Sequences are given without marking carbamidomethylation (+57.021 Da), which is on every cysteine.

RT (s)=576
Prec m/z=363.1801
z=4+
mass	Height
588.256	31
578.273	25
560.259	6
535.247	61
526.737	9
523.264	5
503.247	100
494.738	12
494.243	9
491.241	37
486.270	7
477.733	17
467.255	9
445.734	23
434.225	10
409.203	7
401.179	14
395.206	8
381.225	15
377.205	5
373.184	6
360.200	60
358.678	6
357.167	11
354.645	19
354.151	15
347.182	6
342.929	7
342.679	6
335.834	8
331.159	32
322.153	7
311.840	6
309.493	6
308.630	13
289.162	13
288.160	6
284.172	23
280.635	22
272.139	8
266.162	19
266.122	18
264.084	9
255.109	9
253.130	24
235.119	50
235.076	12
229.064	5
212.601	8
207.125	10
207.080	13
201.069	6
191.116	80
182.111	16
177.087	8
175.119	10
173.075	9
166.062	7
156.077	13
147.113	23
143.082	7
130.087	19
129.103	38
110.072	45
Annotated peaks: {"y1 +K": 147.11, "y2 +H": 284.17, "y3 +P": 381.23, "y3++": 191.12, "y6++ +RHD": 395.21, "b2 +DR": 272.14, "b3 +E": 401.18, "b6++ +IM[Oxidation]R": 409.20, "b7++ +H": 477.73, "b8++ +D": 535.25, "b8+++": 357.17, "y1-H2O": 129.10, "y1-NH3": 130.09, "y2-H2O": 266.16, "b2-NH3": 255.11, "b8-NH3++": 526.74, "a3": 373.18, "p-CH4SO++++": 347.18, "p-H2O++++": 358.68, "imm H": 110.07}
Leading candidate: DREIM[Oxidation]RHDPHK (0.99)
PTMs: oxidation on M5; Monoisotopic mass: 1448.6943 Da; Error: -2.1 ppm; Intensity explained: 37%; Backbone bonds with an ion: 8 of 10; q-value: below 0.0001; Neutral mass: 1448.691 Da

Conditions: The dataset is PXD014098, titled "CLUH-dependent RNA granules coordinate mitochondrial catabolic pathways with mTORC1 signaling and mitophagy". Material from Mus musculus was analysed. Experimental condition: material: primary hepatocytes; genotype: liver-specific Cluh knockout. Protease for the digest: trypsin. These are HCD spectra acquired on Q Exactive.